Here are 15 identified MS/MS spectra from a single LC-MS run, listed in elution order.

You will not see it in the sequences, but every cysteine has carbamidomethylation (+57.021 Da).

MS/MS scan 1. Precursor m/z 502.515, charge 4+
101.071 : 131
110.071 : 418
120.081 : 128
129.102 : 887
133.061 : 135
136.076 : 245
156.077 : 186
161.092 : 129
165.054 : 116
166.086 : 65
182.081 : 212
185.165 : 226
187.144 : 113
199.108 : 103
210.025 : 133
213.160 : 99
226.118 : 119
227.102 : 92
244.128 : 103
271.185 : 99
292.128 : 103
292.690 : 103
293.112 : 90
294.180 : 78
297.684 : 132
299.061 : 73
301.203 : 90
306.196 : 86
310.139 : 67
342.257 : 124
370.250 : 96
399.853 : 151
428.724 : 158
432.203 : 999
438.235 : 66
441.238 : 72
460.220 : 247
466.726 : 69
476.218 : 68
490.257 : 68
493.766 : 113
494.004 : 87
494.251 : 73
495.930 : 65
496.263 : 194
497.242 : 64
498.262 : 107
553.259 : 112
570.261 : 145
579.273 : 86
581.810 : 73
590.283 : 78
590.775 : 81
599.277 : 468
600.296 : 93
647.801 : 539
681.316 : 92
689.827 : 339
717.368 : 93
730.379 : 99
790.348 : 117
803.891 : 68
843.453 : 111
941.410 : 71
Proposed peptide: KSKLATPEDKQDIDKQY
Match confidence: probable
Modifications: none | Molecular formula: C87H143N23O31 | Bonds covered: 5 of 16 | From protein: Septin-5 (SEPTIN5, Q99719)
Fragment annotation: {"101.071": "imm(Q)", "136.076": "imm(Y)", "182.081": "y1", "199.108": "b2-NH3", "292.128": "y2-H2O", "293.112": "y2-NH3", "306.196": "b6-H2O++", "310.139": "y2", "438.235": "y3", "460.220": "y11+++", "498.262": "p-NH3++++", "553.259": "y4", "681.316": "y11-NH3++", "689.827": "y11++"}

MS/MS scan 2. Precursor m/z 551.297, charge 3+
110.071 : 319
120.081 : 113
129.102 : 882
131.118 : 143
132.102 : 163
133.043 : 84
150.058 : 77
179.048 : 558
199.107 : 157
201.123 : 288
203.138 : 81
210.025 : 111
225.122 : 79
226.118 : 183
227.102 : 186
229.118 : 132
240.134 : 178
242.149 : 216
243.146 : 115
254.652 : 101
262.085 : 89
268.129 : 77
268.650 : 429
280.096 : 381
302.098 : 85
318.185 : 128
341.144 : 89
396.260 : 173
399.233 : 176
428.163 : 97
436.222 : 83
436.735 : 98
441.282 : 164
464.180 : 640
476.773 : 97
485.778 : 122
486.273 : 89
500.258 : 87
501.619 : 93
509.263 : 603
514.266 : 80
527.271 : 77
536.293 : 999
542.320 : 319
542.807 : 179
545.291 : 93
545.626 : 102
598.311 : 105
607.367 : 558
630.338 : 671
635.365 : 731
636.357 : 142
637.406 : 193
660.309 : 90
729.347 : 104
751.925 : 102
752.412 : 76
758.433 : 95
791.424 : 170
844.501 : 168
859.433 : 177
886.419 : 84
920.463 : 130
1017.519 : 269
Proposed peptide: RIEHVPENSKTGTAL
Match confidence: secure
Modifications: none | Molecular formula: C70H118N22O24 | Bonds covered: 7 of 14 | From protein: Autophagy-related protein 2 homolog B (ATG2B, Q96BY7)
Fragment annotation: {"110.071": "imm(H)", "132.102": "y1", "203.138": "y2", "268.650": "b4++", "318.185": "b5++", "341.144": "internal-PEN", "399.233": "b3", "500.258": "y10-H2O++", "509.263": "y10++", "536.293": "b4", "545.291": "p-H2O+++", "545.626": "p-H2O+++ isotope", "607.367": "a5", "635.365": "b5", "791.424": "y8", "920.463": "y9", "1017.519": "y10"}

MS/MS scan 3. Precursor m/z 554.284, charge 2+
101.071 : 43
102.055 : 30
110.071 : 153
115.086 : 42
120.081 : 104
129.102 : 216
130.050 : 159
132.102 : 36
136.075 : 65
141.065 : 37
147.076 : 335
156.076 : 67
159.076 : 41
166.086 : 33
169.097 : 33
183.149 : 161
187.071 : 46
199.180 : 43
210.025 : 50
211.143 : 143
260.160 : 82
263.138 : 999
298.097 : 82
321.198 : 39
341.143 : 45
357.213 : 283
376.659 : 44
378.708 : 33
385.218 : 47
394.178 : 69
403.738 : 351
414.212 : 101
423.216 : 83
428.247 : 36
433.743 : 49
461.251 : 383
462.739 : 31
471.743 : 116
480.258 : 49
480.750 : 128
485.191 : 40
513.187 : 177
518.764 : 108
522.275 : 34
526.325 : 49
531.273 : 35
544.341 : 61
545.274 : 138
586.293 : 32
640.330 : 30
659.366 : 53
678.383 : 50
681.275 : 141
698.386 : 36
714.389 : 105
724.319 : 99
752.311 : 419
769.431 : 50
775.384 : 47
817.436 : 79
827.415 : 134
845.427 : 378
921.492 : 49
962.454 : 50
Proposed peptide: ADDKRKMPF
Match confidence: secure
Modifications: none | Molecular formula: C48H78N14O14S | Bonds covered: 7 of 8 | From protein: X-ray repair cross-complementing protein 6 (XRCC6, P12956)
Fragment annotation: {"120.081": "imm(F)", "159.076": "a2", "166.086": "y1", "187.071": "b2", "263.138": "y2", "394.178": "y3", "403.738": "y6++", "414.212": "b7-H2O++", "423.216": "b7++", "461.251": "y7++", "462.739": "b8-H2O++", "471.743": "b8++", "518.764": "y8++", "522.275": "y4", "544.341": "internal-KRKM", "545.274": "p-H2O++", "586.293": "b5", "714.389": "b6", "817.436": "a7", "827.415": "b7-H2O", "845.427": "b7", "921.492": "y7"}
Likely interfering peptide: HCSGAPAAPLQ (2+), giving y1 147.076, y2 260.160, b2 298.097, y3 357.213, y4 428.247, b5 513.187, b7 681.275, b8 752.311, b10 962.454

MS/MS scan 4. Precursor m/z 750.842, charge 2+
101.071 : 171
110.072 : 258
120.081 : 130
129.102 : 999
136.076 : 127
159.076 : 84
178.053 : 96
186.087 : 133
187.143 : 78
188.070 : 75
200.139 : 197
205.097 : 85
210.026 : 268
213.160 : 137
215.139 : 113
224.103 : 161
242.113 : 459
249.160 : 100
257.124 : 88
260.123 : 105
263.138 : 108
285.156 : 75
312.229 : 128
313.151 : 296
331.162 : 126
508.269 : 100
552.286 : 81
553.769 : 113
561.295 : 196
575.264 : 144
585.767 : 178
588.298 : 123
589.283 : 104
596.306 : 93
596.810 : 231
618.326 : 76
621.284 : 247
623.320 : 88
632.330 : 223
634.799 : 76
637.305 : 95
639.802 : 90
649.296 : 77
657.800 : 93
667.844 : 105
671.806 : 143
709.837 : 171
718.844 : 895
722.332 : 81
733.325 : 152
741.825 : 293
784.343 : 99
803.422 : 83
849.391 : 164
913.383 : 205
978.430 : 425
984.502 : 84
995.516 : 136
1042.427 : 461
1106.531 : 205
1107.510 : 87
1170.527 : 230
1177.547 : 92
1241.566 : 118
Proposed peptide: GTTAKEEM[+15.9949]ERFW
Match confidence: secure
Modifications: oxidation on M8 | Molecular formula: C65H97N17O22S | Bonds covered: 11 of 11 | From protein: Succinate dehydrogenase cytochrome b560 subunit, mitochondrial (SDHC, Q99643)
Fragment annotation: {"120.081": "imm(F)", "159.076": "b2", "205.097": "y1", "242.113": "b3-H2O", "260.123": "b3", "313.151": "b4-H2O", "331.162": "b4", "508.269": "y3", "553.769": "y8-CH4SO++", "575.264": "b10++", "585.767": "y8++", "588.298": "b6", "589.283": "y9-CH4SO++", "621.284": "y9++", "637.305": "y4", "639.802": "b11-H2O++", "671.806": "y10++", "718.844": "p-CH4SO++", "722.332": "y11++", "784.343": "y5", "849.391": "y6-CH4SO", "913.383": "y6", "978.430": "y7-CH4SO", "1042.427": "y7", "1106.531": "y8-CH4SO", "1170.527": "y8", "1241.566": "y9"}

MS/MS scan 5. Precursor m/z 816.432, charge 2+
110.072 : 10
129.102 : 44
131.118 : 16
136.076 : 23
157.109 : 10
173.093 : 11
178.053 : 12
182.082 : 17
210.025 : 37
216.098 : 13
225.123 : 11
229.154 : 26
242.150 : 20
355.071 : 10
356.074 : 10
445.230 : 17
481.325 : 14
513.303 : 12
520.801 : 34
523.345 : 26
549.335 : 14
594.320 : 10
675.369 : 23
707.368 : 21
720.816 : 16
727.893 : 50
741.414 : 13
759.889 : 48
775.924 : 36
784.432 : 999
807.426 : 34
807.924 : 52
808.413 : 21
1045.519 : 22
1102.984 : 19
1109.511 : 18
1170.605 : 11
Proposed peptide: RLPRPPPPEM[+15.9949]PESL
Match confidence: probable
Modifications: oxidation on M10 | Molecular formula: C72H118N20O21S | Bonds covered: 4 of 13 | From protein: Solute carrier family 25 member 3 (SLC25A3, Q00325)
Fragment annotation: {"445.230": "y4", "520.801": "b9++", "523.345": "b4", "594.320": "b10++", "707.368": "b12++", "784.432": "p-CH4SO++", "807.426": "p-H2O++", "807.924": "p-NH3++", "1045.519": "y10-CH4SO", "1109.511": "y10", "1170.605": "b10-NH3"}

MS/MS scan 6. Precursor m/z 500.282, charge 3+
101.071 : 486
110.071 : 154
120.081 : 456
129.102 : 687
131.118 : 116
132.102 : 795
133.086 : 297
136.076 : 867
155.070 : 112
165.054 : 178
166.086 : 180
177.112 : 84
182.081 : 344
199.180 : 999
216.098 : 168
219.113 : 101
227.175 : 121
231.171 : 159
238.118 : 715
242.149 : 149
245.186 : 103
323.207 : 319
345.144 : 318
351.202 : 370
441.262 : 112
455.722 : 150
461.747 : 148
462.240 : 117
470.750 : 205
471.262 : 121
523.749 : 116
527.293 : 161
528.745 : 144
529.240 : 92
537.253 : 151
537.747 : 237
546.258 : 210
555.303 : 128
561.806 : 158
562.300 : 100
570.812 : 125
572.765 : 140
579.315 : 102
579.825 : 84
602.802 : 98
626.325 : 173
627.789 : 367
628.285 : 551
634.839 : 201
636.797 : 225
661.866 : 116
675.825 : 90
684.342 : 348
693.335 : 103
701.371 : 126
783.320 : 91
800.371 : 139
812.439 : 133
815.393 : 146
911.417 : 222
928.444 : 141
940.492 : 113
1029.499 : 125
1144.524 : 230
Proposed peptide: GRNINEKQISQVL
Match confidence: secure
Modifications: none | Molecular formula: C63H111N21O21 | Bonds covered: 9 of 12 | From protein: Rho GTPase-activating protein 35 (ARHGAP35, Q9NRY4)
Fragment annotation: {"101.071": "imm(Q)", "132.102": "y1", "231.171": "y2", "441.262": "b4", "461.747": "b8-H2O++", "462.240": "b8-NH3++", "470.750": "b8++", "527.293": "b9++", "555.303": "b5", "561.806": "b10-H2O++", "562.300": "b10-NH3++", "570.812": "b10++", "626.325": "b11-NH3++", "634.839": "b11++", "684.342": "b6", "812.439": "b7", "940.492": "b8"}

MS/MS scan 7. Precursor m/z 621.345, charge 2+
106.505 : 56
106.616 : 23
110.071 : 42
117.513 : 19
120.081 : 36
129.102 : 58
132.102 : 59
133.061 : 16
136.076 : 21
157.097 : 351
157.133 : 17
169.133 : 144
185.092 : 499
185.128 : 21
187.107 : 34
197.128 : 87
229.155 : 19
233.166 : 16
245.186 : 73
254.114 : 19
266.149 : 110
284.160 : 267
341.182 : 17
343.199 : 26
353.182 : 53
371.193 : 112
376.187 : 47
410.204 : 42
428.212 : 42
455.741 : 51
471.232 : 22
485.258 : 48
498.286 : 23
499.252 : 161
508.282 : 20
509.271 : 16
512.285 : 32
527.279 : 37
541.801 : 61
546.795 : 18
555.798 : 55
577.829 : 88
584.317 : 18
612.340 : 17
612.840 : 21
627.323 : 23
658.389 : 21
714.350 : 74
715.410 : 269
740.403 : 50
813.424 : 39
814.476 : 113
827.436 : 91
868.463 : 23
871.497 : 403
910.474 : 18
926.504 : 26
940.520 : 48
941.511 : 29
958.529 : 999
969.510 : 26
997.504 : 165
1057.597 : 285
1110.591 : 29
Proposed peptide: SPVSGVGRQELL
Match confidence: secure
Modifications: none | Molecular formula: C53H92N16O18 | Bonds covered: 11 of 11 | From protein: AP-3 complex subunit beta-2 (AP3B2, Q13367)
Fragment annotation: {"132.102": "y1", "157.097": "a2", "169.133": "internal-PV-CO", "185.092": "b2", "187.107": "internal-VS", "197.128": "internal-PV", "245.186": "y2", "266.149": "b3-H2O", "284.160": "b3", "341.182": "internal-PVSG", "343.199": "a4", "353.182": "b4-H2O", "371.193": "b4", "410.204": "b5-H2O", "428.212": "b5", "471.232": "internal-GRQE", "485.258": "y4-NH3", "499.252": "b10++", "509.271": "b6-H2O", "527.279": "b6", "546.795": "b11-H2O++", "555.798": "b11++", "577.829": "y11++", "612.340": "p-H2O++", "612.840": "p-H2O++ isotope", "658.389": "y5", "715.410": "y6", "740.403": "b8", "814.476": "y7", "868.463": "b9", "871.497": "y8", "940.520": "y9-H2O", "941.511": "y9-NH3", "958.529": "y9", "969.510": "a10", "997.504": "b10", "1057.597": "y10", "1110.591": "b11"}

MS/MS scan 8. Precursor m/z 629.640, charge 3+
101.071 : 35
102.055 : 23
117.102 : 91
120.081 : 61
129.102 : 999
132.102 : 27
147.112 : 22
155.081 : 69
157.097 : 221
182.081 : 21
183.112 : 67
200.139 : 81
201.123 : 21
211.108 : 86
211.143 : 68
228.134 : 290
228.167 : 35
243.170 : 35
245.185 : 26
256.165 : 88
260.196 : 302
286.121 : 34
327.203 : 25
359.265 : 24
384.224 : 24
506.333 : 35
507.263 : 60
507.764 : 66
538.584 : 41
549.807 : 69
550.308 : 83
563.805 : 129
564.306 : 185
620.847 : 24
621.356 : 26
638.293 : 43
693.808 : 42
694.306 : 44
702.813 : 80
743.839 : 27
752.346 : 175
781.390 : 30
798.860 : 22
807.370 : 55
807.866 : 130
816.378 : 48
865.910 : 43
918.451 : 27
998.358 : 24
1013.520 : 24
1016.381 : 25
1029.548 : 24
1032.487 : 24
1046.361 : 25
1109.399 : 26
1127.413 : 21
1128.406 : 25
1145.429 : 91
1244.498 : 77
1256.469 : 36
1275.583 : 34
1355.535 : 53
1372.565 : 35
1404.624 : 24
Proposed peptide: GVVQVENENHCDFVKL
Match confidence: secure
Modifications: only the fixed ones | Molecular formula: C81H127N23O27S | Bonds covered: 13 of 15
Fragment annotation: {"101.071": "imm(Q)", "102.055": "imm(E)", "120.081": "imm(F)", "129.102": "a2", "132.102": "y1", "157.097": "b2", "200.139": "internal-VQ-CO", "228.134": "internal-VQ", "228.167": "a3", "243.170": "y2-NH3", "256.165": "b3", "260.196": "y2", "327.203": "internal-VVQ", "359.265": "y3", "384.224": "b4", "506.333": "y4", "621.356": "y5", "638.293": "y10++", "693.808": "y11-H2O++", "694.306": "y11-NH3++", "702.813": "y11++", "743.839": "y12-NH3++", "752.346": "y12++", "781.390": "y6", "807.370": "y13-H2O++", "807.866": "y13-NH3++", "816.378": "y13++", "865.910": "y14++", "918.451": "y7", "1032.487": "y8", "1275.583": "y10", "1404.624": "y11"}

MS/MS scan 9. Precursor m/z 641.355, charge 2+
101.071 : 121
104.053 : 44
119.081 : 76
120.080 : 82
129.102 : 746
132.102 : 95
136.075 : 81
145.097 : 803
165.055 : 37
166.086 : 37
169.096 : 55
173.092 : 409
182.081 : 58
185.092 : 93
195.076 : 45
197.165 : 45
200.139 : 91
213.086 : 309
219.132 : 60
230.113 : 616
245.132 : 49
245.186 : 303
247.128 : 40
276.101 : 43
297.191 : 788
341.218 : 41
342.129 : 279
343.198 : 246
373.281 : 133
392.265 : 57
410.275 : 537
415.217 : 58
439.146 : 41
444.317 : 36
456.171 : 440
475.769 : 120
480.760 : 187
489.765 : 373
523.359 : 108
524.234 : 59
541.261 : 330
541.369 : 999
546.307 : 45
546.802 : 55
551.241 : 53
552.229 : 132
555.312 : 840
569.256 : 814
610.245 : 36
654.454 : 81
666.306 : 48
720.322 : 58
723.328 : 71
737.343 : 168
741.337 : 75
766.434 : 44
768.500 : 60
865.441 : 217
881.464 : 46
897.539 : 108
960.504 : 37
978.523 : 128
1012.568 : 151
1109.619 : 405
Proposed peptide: TAPDENIPAKIL
Match confidence: secure
Modifications: none | Molecular formula: C57H96N14O19 | Bonds covered: 10 of 11 | From protein: DNA topoisomerase 1 (TOP1, P11387)
Fragment annotation: {"132.102": "y1", "145.097": "a2", "173.092": "b2", "245.186": "y2", "297.191": "internal-PAK", "342.129": "internal-PDE", "373.281": "y3", "410.275": "internal-IPAK", "444.317": "y4", "456.171": "internal-PDEN", "541.369": "y5", "546.307": "y10-H2O++", "546.802": "y10-NH3++", "555.312": "y10++", "569.256": "internal-PDENI", "610.245": "b6-H2O", "654.454": "y6", "666.306": "internal-PDENIP", "723.328": "b7-H2O", "741.337": "b7", "768.500": "y7", "897.539": "y8", "1012.568": "y9", "1109.619": "y10"}

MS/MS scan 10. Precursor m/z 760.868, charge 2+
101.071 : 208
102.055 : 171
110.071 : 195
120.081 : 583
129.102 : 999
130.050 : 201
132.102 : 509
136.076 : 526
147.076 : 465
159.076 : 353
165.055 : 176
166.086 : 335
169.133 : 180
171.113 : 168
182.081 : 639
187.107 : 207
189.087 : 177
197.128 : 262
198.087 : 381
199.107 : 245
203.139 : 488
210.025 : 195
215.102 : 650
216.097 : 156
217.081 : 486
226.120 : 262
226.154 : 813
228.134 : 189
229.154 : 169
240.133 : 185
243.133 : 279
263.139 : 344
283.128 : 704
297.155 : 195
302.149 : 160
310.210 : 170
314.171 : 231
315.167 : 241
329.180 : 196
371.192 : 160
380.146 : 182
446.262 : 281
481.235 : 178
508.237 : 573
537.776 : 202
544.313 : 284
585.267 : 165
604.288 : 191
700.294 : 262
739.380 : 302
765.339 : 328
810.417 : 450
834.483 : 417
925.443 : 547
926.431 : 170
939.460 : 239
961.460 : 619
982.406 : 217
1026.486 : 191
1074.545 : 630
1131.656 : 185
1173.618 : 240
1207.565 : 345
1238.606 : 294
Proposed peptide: VDVPKPGMDLADTY
Match confidence: probable
Modifications: none | Molecular formula: C67H105N15O23S | Bonds covered: 5 of 13 | From protein: Calcium-dependent secretion activator 2 (CADPS2, Q86UW7)
Fragment annotation: {"136.076": "imm(Y)", "182.081": "y1", "187.107": "a2", "215.102": "b2", "283.128": "y2", "314.171": "b3", "380.146": "y3-H2O", "585.267": "internal-PGMDLA", "604.288": "y11++", "939.460": "b9", "1207.565": "y11", "1238.606": "b12"}
Likely interfering peptide: GYKGEETPVIVGSAL (2+), giving y1 132.102, y2 203.139, y5 446.262, b7 765.339, b9 961.460, b10 1074.545, b11 1173.618

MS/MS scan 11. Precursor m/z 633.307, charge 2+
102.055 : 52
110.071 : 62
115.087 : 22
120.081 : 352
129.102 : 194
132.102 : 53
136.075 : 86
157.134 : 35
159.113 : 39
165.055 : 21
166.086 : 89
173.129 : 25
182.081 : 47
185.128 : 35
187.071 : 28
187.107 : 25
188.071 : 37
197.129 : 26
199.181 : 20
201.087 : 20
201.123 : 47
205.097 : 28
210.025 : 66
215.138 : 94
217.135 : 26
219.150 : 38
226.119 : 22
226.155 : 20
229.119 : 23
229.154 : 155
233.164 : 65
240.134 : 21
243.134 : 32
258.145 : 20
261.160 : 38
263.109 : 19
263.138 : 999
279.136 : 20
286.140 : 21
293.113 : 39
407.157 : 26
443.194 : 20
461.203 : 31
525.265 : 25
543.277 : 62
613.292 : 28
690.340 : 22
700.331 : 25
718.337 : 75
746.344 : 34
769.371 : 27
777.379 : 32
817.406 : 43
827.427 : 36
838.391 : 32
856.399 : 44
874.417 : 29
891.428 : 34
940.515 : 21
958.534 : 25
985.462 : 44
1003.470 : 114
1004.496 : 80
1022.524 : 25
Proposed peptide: ADVKEPESFPF
Match confidence: secure
Modifications: none | Molecular formula: C59H84N12O19 | Bonds covered: 7 of 10 | From protein: Ras-related protein Rab-9A (RAB9A, P51151)
Fragment annotation: {"102.055": "imm(E)", "120.081": "imm(F)", "166.086": "y1", "187.071": "b2", "258.145": "a3", "263.138": "y2", "286.140": "b3", "461.203": "internal-PESF", "525.265": "b5-H2O", "543.277": "b5", "769.371": "b7", "838.391": "b8-H2O", "856.399": "b8", "985.462": "b9-H2O", "1003.470": "b9"}

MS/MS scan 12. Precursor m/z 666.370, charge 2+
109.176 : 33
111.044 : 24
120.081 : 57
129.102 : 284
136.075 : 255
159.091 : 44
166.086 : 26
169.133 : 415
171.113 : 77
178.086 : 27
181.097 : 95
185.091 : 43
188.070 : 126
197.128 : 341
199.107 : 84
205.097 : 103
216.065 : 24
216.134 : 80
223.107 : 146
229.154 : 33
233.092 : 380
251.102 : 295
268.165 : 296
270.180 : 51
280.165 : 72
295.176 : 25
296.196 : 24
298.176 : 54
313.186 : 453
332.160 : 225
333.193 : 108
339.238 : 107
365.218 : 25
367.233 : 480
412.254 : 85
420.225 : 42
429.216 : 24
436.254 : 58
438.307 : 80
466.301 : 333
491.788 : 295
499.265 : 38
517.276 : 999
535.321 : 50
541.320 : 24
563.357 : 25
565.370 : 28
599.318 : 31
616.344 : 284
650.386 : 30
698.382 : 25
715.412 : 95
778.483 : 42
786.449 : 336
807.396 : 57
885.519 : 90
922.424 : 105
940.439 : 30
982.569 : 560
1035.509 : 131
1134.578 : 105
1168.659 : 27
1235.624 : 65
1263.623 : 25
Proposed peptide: YSVPVAVVPSKW
Match confidence: secure
Modifications: none | Molecular formula: C65H98N14O16 | Bonds covered: 11 of 11 | From protein: Guided entry of tail-anchored proteins factor 1 (GET1, O00258)
Fragment annotation: {"136.075": "imm(Y)", "159.091": "imm(W)", "169.133": "internal-VP-CO", "171.113": "internal-VA", "185.091": "internal-PS", "197.128": "internal-VP", "205.097": "y1", "216.134": "internal-SK", "223.107": "a2", "233.092": "b2-H2O", "251.102": "b2", "268.165": "internal-PVA", "270.180": "internal-VAV", "295.176": "internal-PSK-H2O", "296.196": "internal-VPV", "313.186": "internal-PSK", "332.160": "b3-H2O", "333.193": "y2", "367.233": "internal-VPVA", "412.254": "internal-VPSK", "420.225": "y3", "429.216": "b4-H2O", "466.301": "internal-PVAVV", "491.788": "y9++", "499.265": "y4-H2O", "517.276": "y4", "541.320": "y10++", "563.357": "internal-PVAVVP", "599.318": "b6-H2O", "616.344": "y5", "698.382": "b7-H2O", "715.412": "y6", "786.449": "y7", "885.519": "y8", "982.569": "y9", "1168.659": "y11"}

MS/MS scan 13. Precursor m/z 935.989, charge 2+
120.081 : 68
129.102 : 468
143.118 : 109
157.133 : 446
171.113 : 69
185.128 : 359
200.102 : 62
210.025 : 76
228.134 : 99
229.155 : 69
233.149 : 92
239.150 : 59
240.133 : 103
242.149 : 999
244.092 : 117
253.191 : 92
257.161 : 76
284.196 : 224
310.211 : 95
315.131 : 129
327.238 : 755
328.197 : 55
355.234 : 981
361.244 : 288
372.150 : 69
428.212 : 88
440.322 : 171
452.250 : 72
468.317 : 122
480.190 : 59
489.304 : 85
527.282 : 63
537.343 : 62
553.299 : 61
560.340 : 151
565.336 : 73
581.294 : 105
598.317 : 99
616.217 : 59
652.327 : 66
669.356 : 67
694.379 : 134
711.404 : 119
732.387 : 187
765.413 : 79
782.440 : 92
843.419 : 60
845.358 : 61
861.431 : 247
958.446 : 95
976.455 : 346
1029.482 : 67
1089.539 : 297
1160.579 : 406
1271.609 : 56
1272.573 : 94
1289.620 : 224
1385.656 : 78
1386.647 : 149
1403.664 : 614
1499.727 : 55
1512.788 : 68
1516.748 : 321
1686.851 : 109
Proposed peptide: AIGLINEALDEGDAQKTL
Match confidence: secure
Modifications: none | Molecular formula: C80H135N21O30 | Bonds covered: 14 of 17 | From protein: Ras GTPase-activating-like protein IQGAP1 (IQGAP1, P46940)
Fragment annotation: {"143.118": "internal-IG-CO", "157.133": "a2", "171.113": "internal-IG", "185.128": "b2", "200.102": "internal-AQ", "228.134": "internal-IN", "233.149": "y2", "242.149": "b3", "244.092": "internal-NE", "257.161": "internal-QK", "284.196": "internal-IGL", "315.131": "internal-NEA", "327.238": "a4", "328.197": "internal-AQK", "355.234": "b4", "361.244": "y3", "372.150": "internal-GDAQ", "428.212": "internal-INEA", "440.322": "a5", "468.317": "b5", "489.304": "y4", "560.340": "y5", "565.336": "b6-NH3", "694.379": "b7-NH3", "711.404": "b7", "732.387": "y7", "765.413": "b8-NH3", "782.440": "b8", "843.419": "y8-H2O", "861.431": "y8", "958.446": "y9-H2O", "976.455": "y9", "1089.539": "y10", "1160.579": "y11", "1271.609": "y12-H2O", "1289.620": "y12", "1385.656": "y13-H2O", "1386.647": "y13-NH3", "1403.664": "y13", "1499.727": "y14-NH3", "1516.748": "y14", "1686.851": "y16"}

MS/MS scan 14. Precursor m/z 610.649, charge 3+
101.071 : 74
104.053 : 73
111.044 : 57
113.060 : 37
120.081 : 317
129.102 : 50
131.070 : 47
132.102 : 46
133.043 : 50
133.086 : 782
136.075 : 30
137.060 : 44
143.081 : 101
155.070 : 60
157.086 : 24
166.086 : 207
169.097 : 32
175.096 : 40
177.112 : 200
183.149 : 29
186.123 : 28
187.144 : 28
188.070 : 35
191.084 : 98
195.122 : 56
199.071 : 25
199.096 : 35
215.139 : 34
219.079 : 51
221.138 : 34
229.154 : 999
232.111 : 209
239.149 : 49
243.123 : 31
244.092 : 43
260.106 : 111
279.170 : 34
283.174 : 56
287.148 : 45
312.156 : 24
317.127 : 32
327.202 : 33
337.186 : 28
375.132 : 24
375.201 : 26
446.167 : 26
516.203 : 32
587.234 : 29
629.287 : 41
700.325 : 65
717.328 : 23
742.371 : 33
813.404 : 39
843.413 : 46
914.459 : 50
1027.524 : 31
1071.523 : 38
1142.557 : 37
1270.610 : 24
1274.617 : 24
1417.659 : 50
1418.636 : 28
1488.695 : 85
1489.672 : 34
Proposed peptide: SMQDLTLIRDEDALPL
Match confidence: probable
Modifications: none | Molecular formula: C78H132N20O28S | Bonds covered: 5 of 15 | From protein: Receptor expression-enhancing protein 2 (REEP2, Q9BRK0)
Fragment annotation: {"101.071": "imm(Q)", "104.053": "imm(M)", "132.102": "y1", "191.084": "a2", "219.079": "b2", "229.154": "y2", "375.132": "internal-MQD", "516.203": "internal-RDED", "700.325": "b12-H2O++", "1417.659": "b12", "1488.695": "b13"}

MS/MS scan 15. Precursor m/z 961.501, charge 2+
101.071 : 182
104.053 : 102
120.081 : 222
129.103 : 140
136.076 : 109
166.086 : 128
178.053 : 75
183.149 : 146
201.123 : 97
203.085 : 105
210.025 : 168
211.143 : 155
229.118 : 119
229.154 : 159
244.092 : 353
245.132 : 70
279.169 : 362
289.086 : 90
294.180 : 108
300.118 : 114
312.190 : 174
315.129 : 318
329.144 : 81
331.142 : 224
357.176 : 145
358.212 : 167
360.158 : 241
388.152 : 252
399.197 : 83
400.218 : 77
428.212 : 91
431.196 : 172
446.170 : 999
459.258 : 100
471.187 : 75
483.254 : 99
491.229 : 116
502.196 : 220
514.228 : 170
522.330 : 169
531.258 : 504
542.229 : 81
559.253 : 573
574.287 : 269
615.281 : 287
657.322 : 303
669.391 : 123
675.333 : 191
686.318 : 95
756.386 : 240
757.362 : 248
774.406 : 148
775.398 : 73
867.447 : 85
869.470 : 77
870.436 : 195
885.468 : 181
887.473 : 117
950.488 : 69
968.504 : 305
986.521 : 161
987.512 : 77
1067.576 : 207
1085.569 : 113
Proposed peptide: MAQDIPLTPIFTDTVIF
Match confidence: probable
Modifications: none | Molecular formula: C90H140N18O26S | Bonds covered: 7 of 16 | From protein: Protein-arginine deiminase type-2 (PADI2, Q9Y2J8)
Fragment annotation: {"101.071": "imm(Q)", "104.053": "imm(M)", "120.081": "imm(F)", "166.086": "y1", "203.085": "b2", "279.169": "y2", "294.180": "internal-PLT-H2O", "312.190": "internal-PLT", "315.129": "internal-AQD", "331.142": "b3", "357.176": "internal-QDI", "358.212": "internal-PIF", "428.212": "internal-AQDI", "446.170": "b4", "459.258": "internal-TPIF", "522.330": "internal-PLTPI", "531.258": "a5", "542.229": "b5-NH3", "559.253": "b5", "574.287": "internal-PIFTD", "669.391": "internal-PLTPIF", "675.333": "internal-PIFTDT", "870.436": "b8"}

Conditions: The sample is from Homo sapiens. Recorded for this sample: material: prefrontal cortex, sarkosyl-insoluble filament extract; clinical group: FTLD-TDP type C; extract: sarkosyl-insoluble, chymotrypsin digest; fraction: 2. The proteins were cleaved with chymotrypsin. The measurements used Q Exactive Plus as the mass spectrometer and HCD for fragmentation.